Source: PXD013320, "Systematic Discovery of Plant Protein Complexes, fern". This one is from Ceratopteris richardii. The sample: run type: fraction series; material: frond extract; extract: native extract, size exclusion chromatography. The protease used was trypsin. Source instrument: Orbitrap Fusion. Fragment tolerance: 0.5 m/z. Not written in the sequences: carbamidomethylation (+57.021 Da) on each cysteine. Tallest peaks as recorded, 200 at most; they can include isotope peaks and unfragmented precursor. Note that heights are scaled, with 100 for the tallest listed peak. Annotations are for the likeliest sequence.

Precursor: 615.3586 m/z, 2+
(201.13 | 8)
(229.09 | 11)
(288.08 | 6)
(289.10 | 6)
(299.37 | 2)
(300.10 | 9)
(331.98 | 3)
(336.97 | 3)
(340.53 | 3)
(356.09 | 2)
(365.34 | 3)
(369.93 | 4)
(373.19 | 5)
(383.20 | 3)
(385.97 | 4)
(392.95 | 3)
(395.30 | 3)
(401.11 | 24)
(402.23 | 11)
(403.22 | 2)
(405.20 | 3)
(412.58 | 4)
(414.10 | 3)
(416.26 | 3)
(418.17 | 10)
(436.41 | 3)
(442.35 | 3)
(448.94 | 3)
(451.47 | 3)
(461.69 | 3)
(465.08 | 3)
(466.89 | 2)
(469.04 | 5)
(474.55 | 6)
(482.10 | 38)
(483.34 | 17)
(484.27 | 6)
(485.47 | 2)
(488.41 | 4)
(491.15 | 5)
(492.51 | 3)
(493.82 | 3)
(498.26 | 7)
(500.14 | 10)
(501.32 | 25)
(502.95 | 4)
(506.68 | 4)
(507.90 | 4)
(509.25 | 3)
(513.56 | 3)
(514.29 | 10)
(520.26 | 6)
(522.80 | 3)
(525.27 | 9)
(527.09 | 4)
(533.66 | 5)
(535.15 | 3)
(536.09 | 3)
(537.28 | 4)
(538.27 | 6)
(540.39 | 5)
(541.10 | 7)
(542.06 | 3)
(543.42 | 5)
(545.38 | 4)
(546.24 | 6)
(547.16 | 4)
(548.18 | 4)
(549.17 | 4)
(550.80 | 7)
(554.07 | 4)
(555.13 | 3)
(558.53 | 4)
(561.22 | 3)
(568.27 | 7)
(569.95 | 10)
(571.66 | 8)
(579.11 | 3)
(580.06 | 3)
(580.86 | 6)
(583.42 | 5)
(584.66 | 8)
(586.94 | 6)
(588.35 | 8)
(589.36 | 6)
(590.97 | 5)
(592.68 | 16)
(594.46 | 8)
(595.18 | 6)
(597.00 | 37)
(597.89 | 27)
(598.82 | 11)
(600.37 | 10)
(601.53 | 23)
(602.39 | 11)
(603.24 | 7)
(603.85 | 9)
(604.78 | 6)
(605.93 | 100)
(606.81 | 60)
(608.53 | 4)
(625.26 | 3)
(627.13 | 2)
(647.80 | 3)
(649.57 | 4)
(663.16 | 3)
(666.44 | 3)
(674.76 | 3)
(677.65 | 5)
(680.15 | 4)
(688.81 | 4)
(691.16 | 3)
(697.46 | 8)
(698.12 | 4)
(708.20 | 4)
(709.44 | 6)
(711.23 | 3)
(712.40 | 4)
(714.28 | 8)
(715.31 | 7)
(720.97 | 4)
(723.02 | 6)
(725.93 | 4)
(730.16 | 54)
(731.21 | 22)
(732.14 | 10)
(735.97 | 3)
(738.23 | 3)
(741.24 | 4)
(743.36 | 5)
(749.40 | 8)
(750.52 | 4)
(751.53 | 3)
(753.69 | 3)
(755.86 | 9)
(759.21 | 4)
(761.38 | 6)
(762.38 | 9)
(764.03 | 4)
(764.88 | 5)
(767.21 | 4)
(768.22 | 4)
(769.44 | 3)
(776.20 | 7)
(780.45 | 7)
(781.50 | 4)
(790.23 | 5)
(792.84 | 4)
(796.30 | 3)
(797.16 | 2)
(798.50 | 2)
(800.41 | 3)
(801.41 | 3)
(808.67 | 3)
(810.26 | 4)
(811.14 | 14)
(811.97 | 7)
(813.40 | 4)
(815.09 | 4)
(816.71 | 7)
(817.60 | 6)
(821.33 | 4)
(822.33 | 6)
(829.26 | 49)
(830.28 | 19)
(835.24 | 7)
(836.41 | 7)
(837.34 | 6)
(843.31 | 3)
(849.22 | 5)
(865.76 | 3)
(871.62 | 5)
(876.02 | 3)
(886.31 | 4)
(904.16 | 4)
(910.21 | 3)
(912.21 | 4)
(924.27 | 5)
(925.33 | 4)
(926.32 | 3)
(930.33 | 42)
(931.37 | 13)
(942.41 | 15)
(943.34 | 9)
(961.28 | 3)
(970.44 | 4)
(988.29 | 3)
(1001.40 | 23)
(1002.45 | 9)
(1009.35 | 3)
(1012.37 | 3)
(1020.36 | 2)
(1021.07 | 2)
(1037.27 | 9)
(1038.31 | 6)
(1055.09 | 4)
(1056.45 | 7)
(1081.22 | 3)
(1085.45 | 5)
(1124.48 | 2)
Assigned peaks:
288.08  y2
514.29  y4
730.16  y6
930.33  y8
1001.40  y9
501.32  y9^2
229.09  b2
300.10  b3
500.14  b5
942.41  b9
482.10  b5-H2O
597.00  b6-H2O
401.11  y3 or b4
829.26  y7 or b8
605.93  precursor-H2O^2
731.21  y6 isotope
931.37  y8 isotope
943.34  b9 isotope
1002.45  y9 isotope
Putative peptide: DLATVDTILLR [0.99]
Calculated monoisotopic mass: 1228.7027 Da; Matched intensity: 34%; Cleavages seen: 5 of 10; Taxon: Ceratopteris richardii; Observed mass: 1228.703 Da